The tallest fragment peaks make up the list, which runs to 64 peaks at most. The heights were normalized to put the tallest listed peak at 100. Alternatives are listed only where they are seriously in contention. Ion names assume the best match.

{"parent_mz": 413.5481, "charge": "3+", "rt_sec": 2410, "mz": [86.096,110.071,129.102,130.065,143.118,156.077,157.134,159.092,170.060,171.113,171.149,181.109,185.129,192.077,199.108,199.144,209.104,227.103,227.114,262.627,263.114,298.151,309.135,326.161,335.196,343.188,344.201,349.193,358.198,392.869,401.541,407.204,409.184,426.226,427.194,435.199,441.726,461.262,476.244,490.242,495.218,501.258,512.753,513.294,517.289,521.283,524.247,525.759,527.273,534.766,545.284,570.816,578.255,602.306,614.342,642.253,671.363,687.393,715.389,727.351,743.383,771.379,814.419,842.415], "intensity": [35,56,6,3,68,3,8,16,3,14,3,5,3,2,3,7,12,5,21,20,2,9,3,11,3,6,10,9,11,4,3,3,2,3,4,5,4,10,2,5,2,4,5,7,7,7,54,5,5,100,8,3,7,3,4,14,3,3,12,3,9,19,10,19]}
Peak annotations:
* 534.766 = y9++
* 143.118 = a2+
* 110.071 = imm(H)
* 524.247 = y5+
* 86.096 = imm(L/I)
* 227.114 = y2+
* 262.627 = y5++
* 159.092 = imm(W)
* 171.113 = b2+
* 209.104 = y2-H2O+
* 715.389 = b6+
* 358.198 = b6++
* 298.151 = y3+
* 349.193 = b6-H2O++
* 545.284 = int WRTT
* 513.294 = b4+
* 343.188 = int WR
* 435.199 = int PEAH
* 525.759 = y9-H2O++
* 227.103 = int PE
* 427.194 = y4+
* 614.342 = b5+
* 441.726 = y8++
* 687.393 = a6+
* 199.108 = int TP
* 409.184 = y4-H2O+
Top candidate: GLWRTTPEAHA (prob. 0.99)
Mods: none | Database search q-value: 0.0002 | Source protein: Metal cation symporter ZIP14 (SLC39A14, Q15043) | Location: 20-30 | Measured neutral mass: 1237.622 Da | Order not fixed by the main ion series: G1-L2, H10-A11

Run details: Sample origin: Homo sapiens. Recorded for this sample: run type: fraction series; strain: SK-N-MC expressing HLA-A*02:01; material: cells; health: Ewing sarcoma; treatment: interferon gamma; dose: 100 IU/mL; time: 24 h; extract: HLA class I peptides (bb7.2 immunoprecipitation); fraction: 6. The samples were not digested with a protease. The measurements used Orbitrap Fusion as the mass spectrometer and HCD for fragmentation.